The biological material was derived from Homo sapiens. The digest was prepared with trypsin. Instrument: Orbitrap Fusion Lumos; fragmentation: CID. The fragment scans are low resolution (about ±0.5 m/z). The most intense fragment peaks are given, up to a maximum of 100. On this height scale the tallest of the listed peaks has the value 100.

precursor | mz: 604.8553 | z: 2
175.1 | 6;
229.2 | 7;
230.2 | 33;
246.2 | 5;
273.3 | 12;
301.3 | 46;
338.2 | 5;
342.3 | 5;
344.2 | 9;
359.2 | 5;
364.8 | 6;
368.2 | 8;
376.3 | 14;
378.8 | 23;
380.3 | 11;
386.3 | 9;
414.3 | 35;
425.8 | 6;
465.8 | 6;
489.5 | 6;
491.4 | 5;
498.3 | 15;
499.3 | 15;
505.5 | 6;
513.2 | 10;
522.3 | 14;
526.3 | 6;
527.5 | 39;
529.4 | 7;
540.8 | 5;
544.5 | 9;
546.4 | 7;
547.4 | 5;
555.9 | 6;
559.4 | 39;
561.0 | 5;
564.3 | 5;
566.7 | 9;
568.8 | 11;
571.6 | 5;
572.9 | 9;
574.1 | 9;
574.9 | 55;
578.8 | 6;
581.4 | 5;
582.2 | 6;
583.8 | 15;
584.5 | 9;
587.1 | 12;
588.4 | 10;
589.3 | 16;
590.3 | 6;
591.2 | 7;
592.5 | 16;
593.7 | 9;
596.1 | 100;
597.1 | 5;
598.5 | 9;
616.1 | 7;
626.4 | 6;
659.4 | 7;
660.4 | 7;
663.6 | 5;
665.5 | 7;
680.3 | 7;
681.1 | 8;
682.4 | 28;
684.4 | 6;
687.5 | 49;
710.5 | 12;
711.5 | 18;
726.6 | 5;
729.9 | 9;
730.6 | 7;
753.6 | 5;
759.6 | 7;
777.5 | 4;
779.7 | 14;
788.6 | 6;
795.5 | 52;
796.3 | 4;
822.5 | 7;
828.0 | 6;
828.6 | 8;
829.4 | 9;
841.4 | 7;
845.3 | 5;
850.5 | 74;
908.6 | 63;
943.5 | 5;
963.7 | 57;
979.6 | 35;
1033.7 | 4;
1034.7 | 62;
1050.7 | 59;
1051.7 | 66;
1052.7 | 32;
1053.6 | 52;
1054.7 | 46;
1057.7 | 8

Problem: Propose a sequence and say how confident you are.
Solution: [TMT6plex]-AILC[Carbamidomethyl]YIAR (almost certain)

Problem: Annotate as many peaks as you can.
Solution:
prec-H2O^2+ 596.1
b5 850.5
y7 908.6
b7 1034.7
b6 963.7
y6 795.5
b4 687.5
b1 301.3
b3 527.5
b2 414.3
y5 682.4
y4 522.3
a1 273.3
a2 386.3
y5-NH3 665.5
a5 822.5
y2-NH3 229.2
y1 175.1
y2 246.2
y3 359.2
y6 iso1 796.3
y6-H2O 777.5

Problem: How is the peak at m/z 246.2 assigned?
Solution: Ion y2 is the peak at m/z 246.2: the last 2 residues (AR), charge 1+.

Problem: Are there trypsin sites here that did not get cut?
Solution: Zero.

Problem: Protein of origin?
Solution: Glutathione S-transferase Mu 4 (GSTM4, Q03013), residues 75 to 82; it is shared, with other genes numbering 1.

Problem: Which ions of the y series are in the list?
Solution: y1, y2, y3, y4, y5, y6 and y7.